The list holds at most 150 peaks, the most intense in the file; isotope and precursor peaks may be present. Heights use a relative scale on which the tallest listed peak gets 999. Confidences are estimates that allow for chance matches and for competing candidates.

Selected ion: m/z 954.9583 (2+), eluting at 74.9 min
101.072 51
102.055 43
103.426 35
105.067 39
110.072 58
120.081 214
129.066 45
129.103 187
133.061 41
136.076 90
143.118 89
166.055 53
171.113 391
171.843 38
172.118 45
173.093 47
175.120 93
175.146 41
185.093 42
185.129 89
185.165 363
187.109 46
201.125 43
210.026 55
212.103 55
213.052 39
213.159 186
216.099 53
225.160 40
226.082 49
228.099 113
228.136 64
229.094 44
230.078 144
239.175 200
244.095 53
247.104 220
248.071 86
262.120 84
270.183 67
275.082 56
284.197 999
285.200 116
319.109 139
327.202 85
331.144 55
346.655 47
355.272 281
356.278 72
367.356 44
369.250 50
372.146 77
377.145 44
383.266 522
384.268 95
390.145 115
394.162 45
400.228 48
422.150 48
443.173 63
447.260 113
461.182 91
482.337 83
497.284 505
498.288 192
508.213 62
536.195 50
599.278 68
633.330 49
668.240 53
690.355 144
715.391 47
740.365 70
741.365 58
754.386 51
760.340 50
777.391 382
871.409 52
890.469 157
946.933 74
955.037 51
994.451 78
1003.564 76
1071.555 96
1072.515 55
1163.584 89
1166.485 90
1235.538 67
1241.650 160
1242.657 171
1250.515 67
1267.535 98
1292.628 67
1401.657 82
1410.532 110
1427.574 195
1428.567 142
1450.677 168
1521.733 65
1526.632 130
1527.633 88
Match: VALVVC(+57.02)TGDRGLC(+57.02)GGFNN
Reliability: secure
Mods: carbamidomethylation on C6 and carbamidomethylation on C13
Chemical formula: C79H129N25O26S2
Intensity explained: 47%
Observed mass: 1907.902 Da
Stretches of unproven order: V1-A2, G8-D9, G11-L12, G14-F16
Marked peaks: imm. F at 120.081, y1 at 133.061, a2 at 143.118, b2 at 171.113, b2 13C at 172.118, y2-H2O at 229.094, y2-NH3 at 230.078, y2 at 247.104, internal GGF at 262.120, internal C(+57.02)GG at 275.082, b3 at 284.197, b3 13C at 285.200, internal C(+57.02)TG at 319.109, internal GLC(+57.02) at 331.144, a4 at 355.272, a4 13C at 356.278, y3-NH3 at 377.145, b4 at 383.266, b4 13C at 384.268, internal C(+57.02)GGF at 422.150, b5 at 482.337, y5 at 508.213, y6 at 668.240, y9 at 994.451, b10 at 1071.555, y11 at 1166.485, b12 at 1241.650, b12 13C at 1242.657, y12-NH3 at 1250.515, y12 at 1267.535, y13-NH3 at 1410.532, y13 at 1427.574, y13 13C at 1428.567, y14 at 1526.632, y14 13C at 1527.633

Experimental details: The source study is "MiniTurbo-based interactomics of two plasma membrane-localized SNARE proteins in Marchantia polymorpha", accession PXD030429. Biological source: Marchantia polymorpha. Cleavage enzyme: trypsin. How were the spectra acquired? On Q Exactive, using HCD.